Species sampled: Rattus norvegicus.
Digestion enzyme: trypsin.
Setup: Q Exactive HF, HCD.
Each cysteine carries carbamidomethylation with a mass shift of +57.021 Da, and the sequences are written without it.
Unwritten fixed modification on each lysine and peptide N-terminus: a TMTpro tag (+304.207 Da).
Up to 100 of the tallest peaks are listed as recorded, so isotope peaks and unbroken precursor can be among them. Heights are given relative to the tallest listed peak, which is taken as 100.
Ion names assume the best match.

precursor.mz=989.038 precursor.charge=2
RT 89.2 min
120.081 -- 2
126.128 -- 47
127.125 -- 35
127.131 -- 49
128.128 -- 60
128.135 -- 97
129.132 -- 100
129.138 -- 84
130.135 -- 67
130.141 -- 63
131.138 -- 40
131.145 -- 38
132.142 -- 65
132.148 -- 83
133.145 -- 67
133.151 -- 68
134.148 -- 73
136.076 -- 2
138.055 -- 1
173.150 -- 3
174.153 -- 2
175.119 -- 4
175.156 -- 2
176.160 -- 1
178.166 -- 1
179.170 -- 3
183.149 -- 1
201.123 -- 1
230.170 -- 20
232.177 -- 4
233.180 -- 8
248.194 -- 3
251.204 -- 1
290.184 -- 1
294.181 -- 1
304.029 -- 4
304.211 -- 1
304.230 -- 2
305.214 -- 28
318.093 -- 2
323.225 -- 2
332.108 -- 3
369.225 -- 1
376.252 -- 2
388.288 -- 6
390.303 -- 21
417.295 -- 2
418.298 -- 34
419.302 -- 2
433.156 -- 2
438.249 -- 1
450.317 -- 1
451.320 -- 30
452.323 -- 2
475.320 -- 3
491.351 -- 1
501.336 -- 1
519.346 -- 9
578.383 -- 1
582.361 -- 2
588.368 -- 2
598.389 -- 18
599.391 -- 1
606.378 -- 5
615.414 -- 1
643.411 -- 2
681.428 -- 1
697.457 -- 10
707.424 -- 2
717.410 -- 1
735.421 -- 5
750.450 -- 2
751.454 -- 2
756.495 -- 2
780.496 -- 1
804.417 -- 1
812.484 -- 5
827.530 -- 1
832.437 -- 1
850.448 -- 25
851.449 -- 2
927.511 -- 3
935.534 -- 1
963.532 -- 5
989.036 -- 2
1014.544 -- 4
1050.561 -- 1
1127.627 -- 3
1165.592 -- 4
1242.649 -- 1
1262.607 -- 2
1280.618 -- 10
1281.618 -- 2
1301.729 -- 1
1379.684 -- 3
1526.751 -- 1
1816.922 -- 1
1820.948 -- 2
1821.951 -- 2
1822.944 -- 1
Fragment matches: y1 +K = 451.320, y2 +F = 598.389, y3 +V = 697.457, y4 +D = 812.484, y5 +D = 927.511, y6 +S = 1014.544, y7 +L = 1127.627, y8 +D = 1242.649, b1 +L = 418.298, b2 +T = 519.346, b3 +S = 606.378, b4 +E = 735.421, b5 +D = 850.448, b6 +L = 963.532, b7 +S = 1050.561, b8 +D = 1165.592, b9 +D = 1280.618, b10 +V = 1379.684, b11 +F = 1526.751, b2-H2O = 501.336, b3-H2O = 588.368, b4-H2O = 717.410, b5-H2O = 832.437, b9-H2O = 1262.607, a1 = 390.303, a2 = 491.351, a3 = 578.383, a4 = 707.424, a6 = 935.534, parent++ = 989.036, LS internal = 201.123, SDD internal = 318.093, SED internal = 332.108, TSED internal = 433.156, imm F = 120.081, intact tag = 305.214, tag reporter = 126.128, tag reporter = 127.125, tag reporter = 127.131, tag reporter = 128.128, tag reporter = 128.135, tag reporter = 129.132, tag reporter = 129.138, tag reporter = 130.135, tag reporter = 130.141, tag reporter = 131.138, tag reporter = 131.145, tag reporter = 132.142, tag reporter = 132.148, tag reporter = 133.145, tag reporter = 133.151, tag reporter = 134.148, b1 iso1 = 419.302, y1 iso1 = 452.323, y2 iso1 = 599.391, b5 iso1 = 851.449, b9 iso1 = 1281.618
Best candidate: LTSEDLSDDVFK
Assignment confidence: 0.99
Lower-ranked matches: none close
Elemental formula: C75[13C]14H143N15[15N]4O30
Explained intensity: 92%
Bond coverage: 11 of 11
Protein match: Dimethylglycine dehydrogenase, mitochondrial (Dmgdh, Q63342)
Position in protein: 637-648
Residues the ladder does not order: none
Probably co-isolated: LGPALATGNVVVMK/2 at m/z 989.60, with b2 = 475.320, y2 = 582.361, b4 = 643.411, y3 = 681.428, b5 = 756.495, y4 = 780.496, b6 = 827.530